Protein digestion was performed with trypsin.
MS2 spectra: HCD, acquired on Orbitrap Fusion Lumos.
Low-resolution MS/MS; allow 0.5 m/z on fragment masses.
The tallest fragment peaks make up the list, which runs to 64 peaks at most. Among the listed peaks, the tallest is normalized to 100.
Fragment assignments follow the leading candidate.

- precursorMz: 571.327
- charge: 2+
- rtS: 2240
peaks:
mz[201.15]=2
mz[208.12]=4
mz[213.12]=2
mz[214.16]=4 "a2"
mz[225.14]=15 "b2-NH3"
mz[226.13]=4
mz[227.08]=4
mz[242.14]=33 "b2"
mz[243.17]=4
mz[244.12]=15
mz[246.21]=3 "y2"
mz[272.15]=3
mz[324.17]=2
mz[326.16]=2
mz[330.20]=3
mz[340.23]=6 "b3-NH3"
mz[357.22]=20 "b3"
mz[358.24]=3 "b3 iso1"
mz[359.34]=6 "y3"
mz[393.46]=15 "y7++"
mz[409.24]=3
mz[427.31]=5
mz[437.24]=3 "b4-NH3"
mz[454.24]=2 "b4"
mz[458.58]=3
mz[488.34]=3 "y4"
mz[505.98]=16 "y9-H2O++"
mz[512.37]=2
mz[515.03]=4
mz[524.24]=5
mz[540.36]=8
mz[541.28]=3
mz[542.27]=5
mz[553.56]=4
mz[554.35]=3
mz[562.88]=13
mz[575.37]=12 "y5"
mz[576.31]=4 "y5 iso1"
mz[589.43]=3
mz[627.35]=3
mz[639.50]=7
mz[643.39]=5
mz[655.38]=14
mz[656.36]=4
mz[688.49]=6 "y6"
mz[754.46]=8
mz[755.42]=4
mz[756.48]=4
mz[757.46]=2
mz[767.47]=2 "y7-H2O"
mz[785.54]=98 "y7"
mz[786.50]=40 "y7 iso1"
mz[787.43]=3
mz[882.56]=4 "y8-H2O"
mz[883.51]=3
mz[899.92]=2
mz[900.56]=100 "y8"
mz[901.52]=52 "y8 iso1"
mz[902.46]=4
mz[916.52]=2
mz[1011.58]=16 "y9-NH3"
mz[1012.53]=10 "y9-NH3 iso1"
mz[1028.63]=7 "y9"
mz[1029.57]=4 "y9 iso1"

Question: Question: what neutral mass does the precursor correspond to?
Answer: It is 1140.639 Da, since (m/z − 1.00728) × 2 gives that value.

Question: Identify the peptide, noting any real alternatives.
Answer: LQDPLSELVK
Posterior probability: 99%

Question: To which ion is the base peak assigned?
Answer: That's y8 at m/z 900.56, in other words the last 8 residues (DPLSELVK), charge 1+.

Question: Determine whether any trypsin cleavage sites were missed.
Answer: No missed cleavages.